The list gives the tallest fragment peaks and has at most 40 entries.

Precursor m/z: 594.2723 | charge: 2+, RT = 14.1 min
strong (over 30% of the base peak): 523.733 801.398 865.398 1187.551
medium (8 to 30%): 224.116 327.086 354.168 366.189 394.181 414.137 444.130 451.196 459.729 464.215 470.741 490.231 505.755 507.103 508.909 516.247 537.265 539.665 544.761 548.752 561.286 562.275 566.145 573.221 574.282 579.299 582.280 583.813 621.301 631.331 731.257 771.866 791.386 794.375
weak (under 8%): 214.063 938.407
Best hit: GGHAAGVAM[Oxidation]MNR (prob. 45%); alternatively GGHAAGVAMM[Oxidation]NR (prob. 45%)
The doubt is over which residue is modified.
Protein match: L-methionine gamma-lyase (CCNA_03271, A0A0H3CCV9)
Protein's organism: Caulobacter vibrioides
Measured neutral mass: 1186.530 Da
Fragment annotation (top candidate): 224.116 is a3 | 366.189 is a5 | 394.181 is b5 | 451.196 is b6 | 562.275 is parent-CH4SO++ | 621.301 is b8 | 794.375 is y7 | 801.398 is y8-CH4SO | 865.398 is y8

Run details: Species: Caulobacter vibrioides NA1000. The sample: strain: NA1000; material: whole cells. The enzyme used for digestion was trypsin. Mass spectrometer: timsTOF Pro.